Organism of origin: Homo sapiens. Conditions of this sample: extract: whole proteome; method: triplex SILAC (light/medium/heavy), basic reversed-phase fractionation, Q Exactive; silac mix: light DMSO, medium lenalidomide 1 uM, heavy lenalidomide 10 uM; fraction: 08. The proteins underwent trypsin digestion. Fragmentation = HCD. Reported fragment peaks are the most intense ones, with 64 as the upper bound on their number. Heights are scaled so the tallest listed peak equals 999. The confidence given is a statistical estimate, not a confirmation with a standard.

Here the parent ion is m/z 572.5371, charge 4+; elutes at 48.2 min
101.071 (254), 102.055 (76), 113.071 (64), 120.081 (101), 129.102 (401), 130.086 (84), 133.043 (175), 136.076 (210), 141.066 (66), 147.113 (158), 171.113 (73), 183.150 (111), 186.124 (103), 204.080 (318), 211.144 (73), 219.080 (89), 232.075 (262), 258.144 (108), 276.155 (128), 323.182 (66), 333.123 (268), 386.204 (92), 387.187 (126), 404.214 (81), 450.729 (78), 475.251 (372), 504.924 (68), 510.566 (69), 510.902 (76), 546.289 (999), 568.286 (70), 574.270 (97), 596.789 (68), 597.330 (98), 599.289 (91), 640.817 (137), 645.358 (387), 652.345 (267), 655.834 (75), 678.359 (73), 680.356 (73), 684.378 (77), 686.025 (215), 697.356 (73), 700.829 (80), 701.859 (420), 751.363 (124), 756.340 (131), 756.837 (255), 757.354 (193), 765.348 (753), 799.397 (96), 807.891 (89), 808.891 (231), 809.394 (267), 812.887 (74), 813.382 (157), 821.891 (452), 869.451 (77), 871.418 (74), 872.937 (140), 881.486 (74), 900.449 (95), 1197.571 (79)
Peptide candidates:
1) C[Carbamidomethyl]ATPLKDEERAEEIVAAQEK (very high, 99%)
Chemical formula: C95H159N27O36S; Theoretical neutral mass: 2286.1162 Da; Source protein: Transformation/transcription domain-associated protein (TRRAP, Q9Y4A5); Position in protein: 1217-1236; Residues whose order the peaks leave open: C1-A2, P4-L5, D7-E12
Fragment ions:
546.289,y5
765.348,b13(2+)
821.891,b14(2+)
129.102,y1-H2O
645.358,y6
475.251,y4
204.080,a2
333.123,b3
652.345,y17(3+)
809.394,y14(2+) M+1
232.075,b2
756.837,b13-NH3(2+)
101.071,Q immonium
808.891,y14(2+)
686.025,y18(3+)
133.043,a1
147.113,y1
813.382,b14-NH3(2+)
872.937,y15(2+)
756.340,b13-H2O(2+)
276.155,y2
387.187,y3-NH3
183.150,internal PL-CO
258.144,y2-H2O
386.204,y3-H2O
130.086,y1-NH3
404.214,y3
700.829,b12(2+)
102.055,E immonium
510.902,b13(3+) M+1
812.887,b14-H2O(2+)
871.418,b15(2+)
211.144,internal PL
171.113,internal VA
510.566,b13(3+)
323.182,y6(2+)